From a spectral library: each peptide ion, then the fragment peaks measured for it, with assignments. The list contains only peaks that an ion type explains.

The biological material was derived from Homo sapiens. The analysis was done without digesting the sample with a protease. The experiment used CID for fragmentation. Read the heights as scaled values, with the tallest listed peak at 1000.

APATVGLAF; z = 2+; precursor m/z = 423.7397
* [120.081,67] immonium F
* [166.086,473] y1+
* [237.123,448] y2+
* [323.170,14] b4-H2O+
* [341.181,151] b4+
* [407.228,198] y4+
* [440.251,198] b5+
* [506.298,182] y5+
* [592.348,46] b7-H2O+
* [610.356,608] b7+
* [663.382,62] b8-H2O+
* [681.393,1000] b8+
Conf.: 99%